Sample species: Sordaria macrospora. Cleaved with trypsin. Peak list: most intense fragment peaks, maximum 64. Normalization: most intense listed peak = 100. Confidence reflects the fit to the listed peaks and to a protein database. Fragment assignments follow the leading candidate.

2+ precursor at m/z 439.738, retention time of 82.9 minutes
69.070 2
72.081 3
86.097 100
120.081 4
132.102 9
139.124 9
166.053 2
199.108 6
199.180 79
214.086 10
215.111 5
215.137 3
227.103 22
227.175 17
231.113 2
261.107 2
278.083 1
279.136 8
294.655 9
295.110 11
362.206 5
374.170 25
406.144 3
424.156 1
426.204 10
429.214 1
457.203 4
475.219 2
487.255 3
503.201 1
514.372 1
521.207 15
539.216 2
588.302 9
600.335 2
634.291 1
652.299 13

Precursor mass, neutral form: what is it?
It comes to 877.461 Da, via (m/z − 1.00728) × 2.

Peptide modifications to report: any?
Yes. Modification list: oxidation on M6.

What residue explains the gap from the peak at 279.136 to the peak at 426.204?
The two peaks differ by 147.068; this matches phenylalanine (F), residue mass 147.068.

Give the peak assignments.
y1 +L = 132.102; y2 +M(+15.99) = 279.136; y3 +F = 426.204; y5 +PE = 652.299; b2 +II = 227.175; b5 +PEF = 600.335; y2-CH4SO = 215.137; y3-CH4SO = 362.206; y5-CH4SO = 588.302; y5-H2O = 634.291; a2 = 199.180; internal-PE-CO = 199.108; internal-PE = 227.103; internal-FM(+15.99) = 295.110; internal-PEF = 374.170; internal-IPEF = 487.255; internal-PEFM(+15.99) = 521.207; imm(L/I) = 86.097; imm(F) = 120.081

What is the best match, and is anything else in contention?
IIPEFM(+15.99)L [high, 95%]

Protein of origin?
Peptidyl-prolyl cis-trans isomerase (SMACR_01404, A0A8S8ZUD7), residues 111 to 117.